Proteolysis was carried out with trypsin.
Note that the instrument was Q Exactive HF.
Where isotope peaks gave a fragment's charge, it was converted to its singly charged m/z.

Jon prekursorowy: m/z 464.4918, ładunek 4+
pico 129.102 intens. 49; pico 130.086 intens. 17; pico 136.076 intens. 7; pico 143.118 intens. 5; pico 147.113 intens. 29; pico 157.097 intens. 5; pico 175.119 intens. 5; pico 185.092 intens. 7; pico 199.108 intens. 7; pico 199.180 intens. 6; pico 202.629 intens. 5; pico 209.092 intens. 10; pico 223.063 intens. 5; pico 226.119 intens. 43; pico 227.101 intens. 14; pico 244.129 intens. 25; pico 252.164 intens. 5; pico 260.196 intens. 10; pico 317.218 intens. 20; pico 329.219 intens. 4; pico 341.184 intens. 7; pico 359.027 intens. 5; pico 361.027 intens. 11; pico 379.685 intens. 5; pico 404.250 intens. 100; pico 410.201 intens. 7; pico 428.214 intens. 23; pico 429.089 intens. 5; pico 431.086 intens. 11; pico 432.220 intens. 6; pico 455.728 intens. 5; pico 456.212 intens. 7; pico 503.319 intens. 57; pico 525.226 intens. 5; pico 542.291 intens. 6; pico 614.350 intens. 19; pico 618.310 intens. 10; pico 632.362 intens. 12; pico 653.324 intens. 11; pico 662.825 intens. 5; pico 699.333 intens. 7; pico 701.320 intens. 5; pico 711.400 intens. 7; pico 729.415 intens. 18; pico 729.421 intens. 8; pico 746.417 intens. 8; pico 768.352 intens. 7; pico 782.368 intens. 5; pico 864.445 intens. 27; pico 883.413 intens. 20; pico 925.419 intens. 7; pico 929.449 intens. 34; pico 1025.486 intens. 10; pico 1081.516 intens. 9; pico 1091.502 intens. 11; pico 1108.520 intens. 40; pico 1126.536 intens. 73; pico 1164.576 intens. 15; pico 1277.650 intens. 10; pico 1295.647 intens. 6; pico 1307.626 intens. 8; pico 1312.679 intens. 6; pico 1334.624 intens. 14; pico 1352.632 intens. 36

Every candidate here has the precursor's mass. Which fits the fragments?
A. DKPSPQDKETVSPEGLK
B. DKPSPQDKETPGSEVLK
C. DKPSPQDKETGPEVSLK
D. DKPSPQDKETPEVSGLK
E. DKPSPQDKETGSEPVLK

Choice D, DKPSPQDKETPEVSGLK. Matching b and y ions: 11 for A, 11 for B, 10 for C, 17 for D and 10 for E.

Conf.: 99%
Marked peaks:
m/z 404.25: y4
m/z 1126.54: b10
m/z 503.32: y5
m/z 129.10: y1-H2O
m/z 226.12: b2-H2O
m/z 1108.52: b10-H2O
m/z 1352.63: b12
m/z 147.11: y1
m/z 244.13: b2
m/z 428.21: b4
m/z 317.22: y3
m/z 614.35: y6-H2O
m/z 729.42: y7
m/z 130.09: y1-NH3
m/z 1334.62: b12-H2O
m/z 227.10: b2-NH3
m/z 632.36: y6
m/z 653.32: b6
m/z 1025.49: b9
m/z 260.20: y2
m/z 711.40: y7-H2O
m/z 410.20: b4-H2O
m/z 185.09: int. PS
m/z 699.33: int. PQDKET
m/z 341.18: b3
m/z 199.11: int. TP
m/z 768.35: b7
m/z 1312.68: y12-H2O
m/z 157.10: int. PS-CO
m/z 252.16: y5++
m/z 202.63: y4++